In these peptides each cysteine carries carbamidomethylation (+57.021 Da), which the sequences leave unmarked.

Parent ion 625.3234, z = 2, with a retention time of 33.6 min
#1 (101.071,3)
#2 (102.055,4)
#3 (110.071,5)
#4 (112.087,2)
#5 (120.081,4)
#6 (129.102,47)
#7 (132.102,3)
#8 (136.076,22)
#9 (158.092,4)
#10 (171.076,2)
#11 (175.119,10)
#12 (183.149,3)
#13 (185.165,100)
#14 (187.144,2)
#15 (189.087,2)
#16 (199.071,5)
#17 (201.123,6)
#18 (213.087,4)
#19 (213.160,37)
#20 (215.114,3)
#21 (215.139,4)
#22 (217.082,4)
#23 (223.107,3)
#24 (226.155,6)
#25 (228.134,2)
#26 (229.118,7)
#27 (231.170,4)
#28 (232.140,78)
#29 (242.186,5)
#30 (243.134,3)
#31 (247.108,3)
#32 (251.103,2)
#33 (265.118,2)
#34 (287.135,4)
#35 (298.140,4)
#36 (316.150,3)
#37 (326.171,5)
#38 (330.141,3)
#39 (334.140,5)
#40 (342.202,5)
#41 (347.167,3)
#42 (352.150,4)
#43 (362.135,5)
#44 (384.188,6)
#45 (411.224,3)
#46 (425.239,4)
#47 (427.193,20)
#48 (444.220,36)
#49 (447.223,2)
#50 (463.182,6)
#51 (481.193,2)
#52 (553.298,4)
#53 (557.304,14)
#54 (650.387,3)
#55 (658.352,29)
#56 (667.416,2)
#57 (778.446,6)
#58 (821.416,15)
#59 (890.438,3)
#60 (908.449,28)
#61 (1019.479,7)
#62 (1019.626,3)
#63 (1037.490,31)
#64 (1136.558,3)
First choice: LVESYTLPDGR, 99%
Mods: none | Theoretical neutral mass: 1248.6350 Da | Precursor error: -2.2 ppm | Bond coverage: 10 of 10 | Organism: Homo sapiens | Order not fixed by the main ion series: none
Fragment matches:
m/z 175.119: y1
m/z 232.140: y2
m/z 347.167: y3
m/z 444.220: y4
m/z 557.304: y5
m/z 658.352: y6
m/z 821.416: y7
m/z 908.449: y8
m/z 1037.490: y9
m/z 1136.558: y10
m/z 213.160: b2
m/z 342.202: b3
m/z 158.092: y1-17
m/z 215.114: y2-17
m/z 330.141: y3-17
m/z 427.193: y4-17
m/z 890.438: y8-18
m/z 1019.479: y9-18
m/z 411.224: b4-18
m/z 185.165: a2
m/z 187.144: int(TL-28)
m/z 189.087: int(ES-28)
m/z 199.071: int(ES-18)
m/z 201.123: int(VE-28)
m/z 213.087: int(PD)
m/z 215.139: int(TL)
m/z 217.082: int(ES)
m/z 223.107: int(SY-28)
m/z 229.118: int(VE)
m/z 247.108: int(YT-18)
m/z 251.103: int(SY)
m/z 265.118: int(YT)
m/z 298.140: int(VES-18)
m/z 316.150: int(VES)
m/z 326.171: int(LPD)
m/z 334.140: int(SYT-18)
m/z 352.150: int(SYT)
m/z 481.193: int(ESYT)
m/z 102.055: Imm-E
m/z 112.087: Imm-R-17
m/z 136.076: Imm-Y

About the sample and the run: The sample analysed here came from Homo sapiens. Sample conditions: clinical group: histologically normal; time: adult; material: B cells; extract: basic reversed-phase peptide fractionation; method: basic reversed-phase fractionation, LTQ Orbitrap Velos; fraction: 26. Fragmented using HCD.